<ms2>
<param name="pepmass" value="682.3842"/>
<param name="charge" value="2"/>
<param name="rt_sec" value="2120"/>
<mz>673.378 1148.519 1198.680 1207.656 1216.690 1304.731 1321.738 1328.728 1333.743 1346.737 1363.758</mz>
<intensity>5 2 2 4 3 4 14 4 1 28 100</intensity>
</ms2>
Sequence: RPREGSRFLVF
Estimated confidence: possible
Runners-up: n/a
Measured neutral mass: 1362.754 Da
Assignments:
| m/z | ion |
|---|---|
| 1207.656 | y10 |
| 1198.680 | b10 |
| 673.378 | prec-H2O^2 |
| 1363.758 | prec |

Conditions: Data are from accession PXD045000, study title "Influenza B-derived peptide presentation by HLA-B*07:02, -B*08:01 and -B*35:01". The sample was obtained from Homo sapiens. Recorded for this sample: strain: C1R.B*07:02; material: B-lymphoblastoid cells; genotype: transfected with HLA-B*07:02; treatment: uninfected; extract: HLA class I peptides immunopurified with W6/32 antibody; fraction: pool 6. There was no protease digestion in this experiment. MS used: Q Exactive.